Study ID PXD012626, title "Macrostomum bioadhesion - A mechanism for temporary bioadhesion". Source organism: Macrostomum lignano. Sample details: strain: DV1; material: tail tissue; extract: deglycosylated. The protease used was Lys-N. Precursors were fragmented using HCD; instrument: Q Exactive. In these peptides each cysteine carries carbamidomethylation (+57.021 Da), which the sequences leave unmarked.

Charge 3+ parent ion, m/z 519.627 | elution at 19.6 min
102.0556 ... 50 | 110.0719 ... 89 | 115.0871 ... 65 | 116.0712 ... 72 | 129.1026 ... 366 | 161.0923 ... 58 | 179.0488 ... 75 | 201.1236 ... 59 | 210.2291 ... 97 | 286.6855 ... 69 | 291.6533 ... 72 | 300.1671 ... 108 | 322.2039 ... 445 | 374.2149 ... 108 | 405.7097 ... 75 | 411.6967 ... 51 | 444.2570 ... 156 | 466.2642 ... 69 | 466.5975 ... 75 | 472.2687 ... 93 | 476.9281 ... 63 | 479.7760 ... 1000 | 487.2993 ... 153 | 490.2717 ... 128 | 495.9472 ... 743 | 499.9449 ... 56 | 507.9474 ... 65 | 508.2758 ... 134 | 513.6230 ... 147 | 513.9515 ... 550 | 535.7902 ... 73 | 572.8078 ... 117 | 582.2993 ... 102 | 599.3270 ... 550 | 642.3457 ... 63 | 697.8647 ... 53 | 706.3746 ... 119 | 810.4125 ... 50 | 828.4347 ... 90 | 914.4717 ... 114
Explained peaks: y2 161.09 | y4 374.21 | y5 487.30 | y6++ 322.20 | y9++ 479.78 | y11++ 572.81 | y13+++ 476.93 | b5 599.33 | b5++ 300.17 | b8 914.47 | b9++ 535.79 | y8-NH3 828.43 | y12-NH3++ 642.35 | y13-NH3++ 706.37 | b5-NH3 582.30 | b5-NH3++ 291.65 | precursor-H2O+++ 513.62 | precursor-NH3+++ 513.95 | internal IS 201.12
Likeliest peptide: KQRADISDRLGRAA
Match probability: 90%
Next best: none found
Formula: C63H113N25O21
Calculated monoisotopic mass: 1555.8543 Da
Share of listed intensity explained: 60%
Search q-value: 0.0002
Residues the ladder does not order: Q2-R3, A4-D5, I6-D8, G11-R12